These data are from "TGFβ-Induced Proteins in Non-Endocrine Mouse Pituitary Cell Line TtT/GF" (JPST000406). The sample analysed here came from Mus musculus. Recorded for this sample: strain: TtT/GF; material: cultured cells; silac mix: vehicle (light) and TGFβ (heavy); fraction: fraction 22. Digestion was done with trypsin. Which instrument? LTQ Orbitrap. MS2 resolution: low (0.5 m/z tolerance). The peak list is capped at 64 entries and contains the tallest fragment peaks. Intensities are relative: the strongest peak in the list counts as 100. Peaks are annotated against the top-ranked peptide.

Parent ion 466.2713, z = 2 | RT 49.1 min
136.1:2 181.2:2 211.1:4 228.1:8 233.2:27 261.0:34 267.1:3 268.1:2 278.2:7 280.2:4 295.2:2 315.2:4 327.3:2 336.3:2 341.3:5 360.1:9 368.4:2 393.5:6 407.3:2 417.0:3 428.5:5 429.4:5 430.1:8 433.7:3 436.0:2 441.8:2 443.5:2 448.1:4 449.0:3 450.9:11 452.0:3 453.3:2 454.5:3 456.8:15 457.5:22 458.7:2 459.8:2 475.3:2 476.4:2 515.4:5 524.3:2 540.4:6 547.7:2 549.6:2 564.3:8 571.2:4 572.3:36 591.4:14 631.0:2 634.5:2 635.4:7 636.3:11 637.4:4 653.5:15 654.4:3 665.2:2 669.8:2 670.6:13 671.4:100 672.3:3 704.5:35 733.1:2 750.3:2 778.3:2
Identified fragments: y_2 = 267.1, y_3 = 368.4, y_4 = 515.4, y_5 = 572.3, y_6 = 671.4, b_2 = 261.0, b_3 = 360.1, b_5 = 564.3, b_6 = 665.2, y_6-H2O = 653.5, a_2 = 233.2, prec-H2O++ = 457.5, y_6 isotope = 672.3
Best hit: FLVGFTNK[+6.0201]
Confidence: 99%
PTMs: a heavy SILAC label on K8
Chemical formula: C39[13C]6H68N10O11
Calculated mass: 930.5270 Da
Precursor mass error: +1.1 ppm
Explained intensity: 53%
Cleavages seen: 5 of 7
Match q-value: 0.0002
Protein's organism: Mus musculus
Precursor neutral mass: 930.528 Da